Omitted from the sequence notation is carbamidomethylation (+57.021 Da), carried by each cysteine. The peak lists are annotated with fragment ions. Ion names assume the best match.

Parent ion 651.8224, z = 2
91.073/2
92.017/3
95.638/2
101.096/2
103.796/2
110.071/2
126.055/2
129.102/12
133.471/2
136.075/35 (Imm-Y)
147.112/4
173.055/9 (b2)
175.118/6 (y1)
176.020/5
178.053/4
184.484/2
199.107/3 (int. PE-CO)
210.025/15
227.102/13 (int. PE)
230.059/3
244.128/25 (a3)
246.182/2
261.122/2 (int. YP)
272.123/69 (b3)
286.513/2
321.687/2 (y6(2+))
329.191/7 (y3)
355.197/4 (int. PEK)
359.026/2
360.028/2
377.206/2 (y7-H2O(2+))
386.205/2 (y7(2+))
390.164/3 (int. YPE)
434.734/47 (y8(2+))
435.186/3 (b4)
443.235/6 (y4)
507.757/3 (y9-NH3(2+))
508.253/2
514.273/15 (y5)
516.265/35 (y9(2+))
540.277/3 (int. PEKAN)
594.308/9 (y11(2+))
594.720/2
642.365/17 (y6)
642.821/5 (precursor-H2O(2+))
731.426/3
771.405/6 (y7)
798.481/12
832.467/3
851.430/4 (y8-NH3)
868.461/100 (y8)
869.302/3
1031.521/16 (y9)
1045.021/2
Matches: {"DGVYPEKANPGR": "99%"}
Elemental formula: C56H87N17O19
Error: -4.7 ppm
Matched intensity: 82%
Bond coverage: 10 of 11

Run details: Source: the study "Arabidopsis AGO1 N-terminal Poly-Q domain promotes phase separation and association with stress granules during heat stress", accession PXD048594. The analysed material came from Arabidopsis thaliana. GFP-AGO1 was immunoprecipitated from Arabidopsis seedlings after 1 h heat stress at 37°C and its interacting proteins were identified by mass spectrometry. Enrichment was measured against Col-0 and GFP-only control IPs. Experimental condition: material: seedlings, GFP immunoprecipitate. Digestion of the proteins employed trypsin. Acquisition instrument: Q Exactive Plus.